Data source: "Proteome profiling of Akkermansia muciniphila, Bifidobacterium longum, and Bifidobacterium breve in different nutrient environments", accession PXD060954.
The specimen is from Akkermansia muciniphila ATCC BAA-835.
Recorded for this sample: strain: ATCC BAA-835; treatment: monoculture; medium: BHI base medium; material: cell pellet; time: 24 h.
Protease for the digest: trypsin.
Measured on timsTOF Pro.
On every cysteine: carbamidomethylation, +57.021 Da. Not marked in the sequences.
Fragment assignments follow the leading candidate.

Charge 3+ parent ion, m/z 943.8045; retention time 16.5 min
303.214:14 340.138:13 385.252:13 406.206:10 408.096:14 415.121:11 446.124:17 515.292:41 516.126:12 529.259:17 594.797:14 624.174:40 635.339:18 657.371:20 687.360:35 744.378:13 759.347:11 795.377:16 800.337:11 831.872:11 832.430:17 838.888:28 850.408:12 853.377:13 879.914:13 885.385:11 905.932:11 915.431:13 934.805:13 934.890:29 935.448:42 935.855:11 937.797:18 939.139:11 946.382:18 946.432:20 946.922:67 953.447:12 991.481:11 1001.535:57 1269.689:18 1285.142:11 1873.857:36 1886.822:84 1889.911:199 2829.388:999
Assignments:
mz,ion
303.214,y2
515.292,y4
657.371,y6
1001.535,y10
905.932,b16-H2O++
991.481,b18-NH3++
937.797,p-H2O+++
2829.388,p
Sequence: LFDNMNDRPLADAQQVGISSAAPDRK, probability 0.60 / something else, probability 0.40
Observed mass: 2828.392 Da